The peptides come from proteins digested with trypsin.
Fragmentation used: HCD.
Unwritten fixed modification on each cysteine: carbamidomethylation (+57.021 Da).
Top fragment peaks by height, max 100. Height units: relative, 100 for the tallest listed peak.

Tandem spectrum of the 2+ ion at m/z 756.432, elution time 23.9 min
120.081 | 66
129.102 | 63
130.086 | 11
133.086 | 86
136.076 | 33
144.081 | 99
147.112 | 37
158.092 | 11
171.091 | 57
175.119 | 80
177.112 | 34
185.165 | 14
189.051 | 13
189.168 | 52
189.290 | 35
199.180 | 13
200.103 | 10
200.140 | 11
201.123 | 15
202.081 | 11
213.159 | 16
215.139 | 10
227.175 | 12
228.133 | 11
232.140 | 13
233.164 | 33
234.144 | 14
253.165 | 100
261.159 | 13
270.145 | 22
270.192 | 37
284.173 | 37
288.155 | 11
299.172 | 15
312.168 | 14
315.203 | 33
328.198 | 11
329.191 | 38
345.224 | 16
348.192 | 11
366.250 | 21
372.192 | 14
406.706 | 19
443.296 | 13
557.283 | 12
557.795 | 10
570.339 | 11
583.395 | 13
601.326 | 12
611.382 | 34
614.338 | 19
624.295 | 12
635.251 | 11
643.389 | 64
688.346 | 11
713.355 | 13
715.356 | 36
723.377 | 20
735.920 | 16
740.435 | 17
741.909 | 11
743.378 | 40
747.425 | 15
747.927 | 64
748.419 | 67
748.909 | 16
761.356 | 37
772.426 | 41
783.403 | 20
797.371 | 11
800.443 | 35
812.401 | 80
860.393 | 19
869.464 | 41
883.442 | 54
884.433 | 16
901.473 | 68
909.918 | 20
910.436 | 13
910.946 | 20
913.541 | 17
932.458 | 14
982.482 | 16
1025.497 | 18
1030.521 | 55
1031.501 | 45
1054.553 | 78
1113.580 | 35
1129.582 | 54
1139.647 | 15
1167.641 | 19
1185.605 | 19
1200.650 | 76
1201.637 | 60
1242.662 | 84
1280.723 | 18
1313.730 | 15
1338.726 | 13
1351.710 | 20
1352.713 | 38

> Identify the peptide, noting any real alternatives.
LRLVEEEANILGR (prob. 99%)

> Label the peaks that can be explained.
mz,ion
175.12,y1
232.14,y2
345.22,y3
643.39,y6
772.43,y7
901.47,y8
1030.52,y9
1129.58,y10
1242.66,y11
270.19,b2
611.38,b5
740.44,b6
869.46,b7
1054.55,b9
1167.64,b10
1280.72,b11
158.09,y1-NH3
328.20,y3-NH3
253.17,b2-NH3
366.25,b3-NH3
583.40,a5
1139.65,a10
747.43,prec-H2O++
747.93,prec-NH3++
299.17,internal-ANI
Another precursor seems to contribute: SSLLAALDEERPGR (2+), giving b3 288.16, y3 329.19, y5 614.34, y6 743.38, b11 1185.61